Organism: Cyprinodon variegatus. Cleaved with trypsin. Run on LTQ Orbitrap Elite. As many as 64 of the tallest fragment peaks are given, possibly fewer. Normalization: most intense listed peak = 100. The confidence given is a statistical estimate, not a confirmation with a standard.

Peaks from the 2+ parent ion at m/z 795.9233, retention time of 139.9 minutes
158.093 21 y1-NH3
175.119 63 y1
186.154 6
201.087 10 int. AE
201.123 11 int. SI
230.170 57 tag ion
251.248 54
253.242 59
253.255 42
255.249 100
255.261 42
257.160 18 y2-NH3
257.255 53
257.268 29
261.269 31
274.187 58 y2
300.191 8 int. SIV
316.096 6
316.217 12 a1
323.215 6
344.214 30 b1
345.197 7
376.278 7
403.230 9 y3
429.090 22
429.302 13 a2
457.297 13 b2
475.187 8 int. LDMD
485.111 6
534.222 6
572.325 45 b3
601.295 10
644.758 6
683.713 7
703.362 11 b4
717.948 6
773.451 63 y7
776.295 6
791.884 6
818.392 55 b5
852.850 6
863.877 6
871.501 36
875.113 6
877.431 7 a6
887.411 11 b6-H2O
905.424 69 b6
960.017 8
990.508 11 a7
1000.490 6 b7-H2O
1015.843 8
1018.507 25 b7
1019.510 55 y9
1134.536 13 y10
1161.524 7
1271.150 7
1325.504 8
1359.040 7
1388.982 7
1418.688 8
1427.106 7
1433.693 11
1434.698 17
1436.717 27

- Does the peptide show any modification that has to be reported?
  Yes, namely a TMT 6/10/11-plex tag on the N-terminus.

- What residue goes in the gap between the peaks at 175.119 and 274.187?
  A difference of 99.068 is observed; it matches valine (V), residue mass 99.068.

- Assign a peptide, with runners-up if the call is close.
  (+229.16)-NLDMDSIVAEVR
How sure: high
Other candidates: none close

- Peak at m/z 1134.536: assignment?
  mz=1134.536; ion=y10; description=the last 10 residues (DMDSIVAEVR), charge 1+

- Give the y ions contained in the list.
  y1, y2, y3, y7, y9 and y10.

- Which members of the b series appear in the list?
  b1, b2, b3, b4, b5, b6 and b7.

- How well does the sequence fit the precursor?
  The mass error is +2.2 ppm, as the calculated m/z is 795.9216.